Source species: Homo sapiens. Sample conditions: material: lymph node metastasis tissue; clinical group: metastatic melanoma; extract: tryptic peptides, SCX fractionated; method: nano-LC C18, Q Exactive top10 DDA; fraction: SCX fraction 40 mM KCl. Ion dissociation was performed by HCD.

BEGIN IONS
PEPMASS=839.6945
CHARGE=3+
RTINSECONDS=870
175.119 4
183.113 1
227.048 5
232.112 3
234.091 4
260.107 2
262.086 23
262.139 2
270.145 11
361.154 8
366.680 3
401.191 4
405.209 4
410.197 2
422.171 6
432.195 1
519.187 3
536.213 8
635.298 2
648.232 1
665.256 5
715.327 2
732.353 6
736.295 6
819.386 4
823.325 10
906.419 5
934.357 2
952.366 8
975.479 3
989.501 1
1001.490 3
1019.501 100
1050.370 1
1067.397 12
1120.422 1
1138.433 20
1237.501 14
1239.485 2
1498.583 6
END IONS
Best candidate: VN(deam)EVTEFAKTC(cam)VADESAENC(cam)DK
Confidence: 0.80
Not ruled out: VNEVTEFAKTC(cam)VADESAENC(cam)DK picked at isotope +1, 0.20
A deamidated peptide is hard to tell from a heavier isotope of the unmodified one.
Taxon: Homo sapiens
Neutral mass: 2516.062 Da
Peak assignments for the leading candidate:
232.112 internal-C(cam)V-CO
234.091 internal-TC(cam)-CO
260.107 internal-C(cam)V
262.086 internal-TC(cam)
262.139 y2
361.154 internal-TC(cam)V
422.171 y3
432.195 internal-TC(cam)VA
519.187 y4-NH3
536.213 y4
648.232 y5-NH3
665.256 y5
736.295 y6
823.325 y7
934.357 y8-H2O
952.366 y8
1001.490 b9-H2O
1019.501 b9
1050.370 y9-NH3
1067.397 y9
1120.422 y10-H2O
1138.433 y10
1237.501 y11
1498.583 y13